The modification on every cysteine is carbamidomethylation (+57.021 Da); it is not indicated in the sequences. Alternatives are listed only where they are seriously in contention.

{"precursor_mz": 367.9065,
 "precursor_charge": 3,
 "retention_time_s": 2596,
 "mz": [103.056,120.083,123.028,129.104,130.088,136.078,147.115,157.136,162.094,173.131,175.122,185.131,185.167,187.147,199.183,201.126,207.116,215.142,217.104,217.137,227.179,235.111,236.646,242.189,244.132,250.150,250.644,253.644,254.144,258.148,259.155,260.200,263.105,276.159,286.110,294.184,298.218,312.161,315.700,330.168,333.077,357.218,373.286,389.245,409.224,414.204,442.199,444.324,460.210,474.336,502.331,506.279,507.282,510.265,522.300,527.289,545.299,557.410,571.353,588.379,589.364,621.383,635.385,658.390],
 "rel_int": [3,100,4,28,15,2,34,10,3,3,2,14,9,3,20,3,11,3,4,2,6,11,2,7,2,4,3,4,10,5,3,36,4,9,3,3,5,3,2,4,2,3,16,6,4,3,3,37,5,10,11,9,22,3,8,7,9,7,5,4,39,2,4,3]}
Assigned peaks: 147.115 y(1); 260.200 y(2); 373.286 y(3); 187.147 y(3)²⁺; 444.324 y(4); 557.410 y(5); 242.189 b(2); 357.218 b(3); 545.299 b(5); 658.390 b(6); 129.104 y(1)-H2O; 130.088 y(1)-NH3; 527.289 b(5)-H2O; 298.218 internal LAL
Candidate: LKDTSLALLK, 99%
Modified residues: none | Calculated mass: 1100.6805 Da | Mass error: +15.5 ppm | Explained intensity: 34% | Cleavages seen: 7 of 9

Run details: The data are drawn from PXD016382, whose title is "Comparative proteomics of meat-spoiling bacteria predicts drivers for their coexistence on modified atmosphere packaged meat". Proteins were cut into peptides with trypsin. Data were collected with HCD fragmentation on Q Exactive HF-X.